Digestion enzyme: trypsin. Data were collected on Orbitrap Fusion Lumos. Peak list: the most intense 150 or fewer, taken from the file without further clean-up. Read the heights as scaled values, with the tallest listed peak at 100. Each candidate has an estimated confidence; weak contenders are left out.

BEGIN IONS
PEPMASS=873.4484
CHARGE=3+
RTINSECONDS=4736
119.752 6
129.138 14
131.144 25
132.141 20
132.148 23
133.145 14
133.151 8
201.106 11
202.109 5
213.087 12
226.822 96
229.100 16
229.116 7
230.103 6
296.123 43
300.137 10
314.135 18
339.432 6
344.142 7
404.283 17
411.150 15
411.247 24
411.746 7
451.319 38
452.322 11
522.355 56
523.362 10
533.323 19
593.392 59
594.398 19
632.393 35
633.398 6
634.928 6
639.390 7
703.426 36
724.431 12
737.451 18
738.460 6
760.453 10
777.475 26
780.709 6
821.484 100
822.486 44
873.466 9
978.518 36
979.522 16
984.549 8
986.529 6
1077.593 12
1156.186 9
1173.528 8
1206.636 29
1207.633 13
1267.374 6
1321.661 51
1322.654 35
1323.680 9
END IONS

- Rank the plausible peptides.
  - [TMTpro]-VEVAGW[Dioxidation]VEDPDTYPMAAK[TMTpro]: very likely, 90%

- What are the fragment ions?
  {"821.484": "y5", "593.392": "y3", "522.355": "y2", "1321.661": "b9", "822.486": "y5 M+1", "296.123": "internal PDT-H2O", "451.319": "y1", "703.426": "b4", "978.518": "b6", "1322.654": "b9 M+1", "632.393": "b3", "1206.636": "b8", "131.144": "reporter ion", "411.247": "y5²⁺", "132.148": "reporter ion", "132.141": "reporter ion", "533.323": "b2", "594.398": "y3 M+1", "314.135": "internal PDT", "404.283": "b1", "229.100": "internal PM", "979.522": "b6 M+1", "133.145": "reporter ion", "129.138": "reporter ion", "1207.633": "b8 M+1", "724.431": "y4", "213.087": "internal DP", "1077.593": "b7", "201.106": "internal PM-CO", "452.322": "y1 M+1", "760.453": "b5", "523.362": "y2 M+1", "300.137": "internal PMA", "133.151": "reporter ion", "984.549": "y6", "344.142": "internal VED", "229.116": "internal EV", "411.746": "y5²⁺ M+1", "633.398": "b3 M+1", "230.103": "internal PM M+1"}

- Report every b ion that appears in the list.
  b1, b2, b3, b4, b5, b6, b7, b8 and b9.

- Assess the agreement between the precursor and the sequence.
  We calculate m/z 873.4483, so the error is +0.1 ppm.

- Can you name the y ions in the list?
  y1, y2, y3, y4, y5 and y6.

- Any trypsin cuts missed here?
  Zero missed sites.